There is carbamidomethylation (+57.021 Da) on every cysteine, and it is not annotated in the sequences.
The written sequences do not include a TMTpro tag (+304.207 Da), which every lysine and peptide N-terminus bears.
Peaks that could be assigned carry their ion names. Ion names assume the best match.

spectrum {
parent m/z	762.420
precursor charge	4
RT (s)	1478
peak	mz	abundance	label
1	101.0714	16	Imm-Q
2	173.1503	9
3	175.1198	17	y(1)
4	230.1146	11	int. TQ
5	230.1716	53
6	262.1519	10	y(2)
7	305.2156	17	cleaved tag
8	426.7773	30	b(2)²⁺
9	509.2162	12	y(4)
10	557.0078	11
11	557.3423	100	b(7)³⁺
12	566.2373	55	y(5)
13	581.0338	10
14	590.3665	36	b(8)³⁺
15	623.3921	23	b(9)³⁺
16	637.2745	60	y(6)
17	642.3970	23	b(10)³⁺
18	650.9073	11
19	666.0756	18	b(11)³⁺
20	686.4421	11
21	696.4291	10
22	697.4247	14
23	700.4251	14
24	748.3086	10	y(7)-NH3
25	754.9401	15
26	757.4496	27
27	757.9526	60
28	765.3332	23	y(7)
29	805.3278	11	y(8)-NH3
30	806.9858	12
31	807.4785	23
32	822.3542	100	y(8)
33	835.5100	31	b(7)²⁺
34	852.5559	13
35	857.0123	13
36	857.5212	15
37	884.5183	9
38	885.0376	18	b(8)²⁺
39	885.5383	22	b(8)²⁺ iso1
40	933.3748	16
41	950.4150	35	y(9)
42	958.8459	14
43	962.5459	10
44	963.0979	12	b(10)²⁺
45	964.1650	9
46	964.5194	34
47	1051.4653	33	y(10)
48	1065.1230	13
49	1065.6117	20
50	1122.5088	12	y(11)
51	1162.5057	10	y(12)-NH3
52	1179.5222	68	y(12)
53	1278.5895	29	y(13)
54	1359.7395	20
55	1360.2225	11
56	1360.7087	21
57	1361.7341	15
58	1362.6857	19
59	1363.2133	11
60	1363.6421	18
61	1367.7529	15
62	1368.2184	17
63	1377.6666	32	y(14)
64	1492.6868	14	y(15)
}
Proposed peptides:
#1 KDGNKVDVVGATQGQAGSCSR (0.99)
Molecular formula: C108[13C]21H219N33[15N]6O42S
Calculated mass: 3045.6447 Da
Matched intensity: 60%
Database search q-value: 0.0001
Protein: Eukaryotic translation initiation factor 4B (Eif4b, Q8BGD9)
Taxon: Mus musculus

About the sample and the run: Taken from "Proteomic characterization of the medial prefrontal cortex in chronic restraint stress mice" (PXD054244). Origin (species): Mus musculus. Conditions of this sample: material: medial prefrontal cortex. The peptides come from proteins digested with trypsin. The spectra were recorded on Orbitrap Fusion Lumos.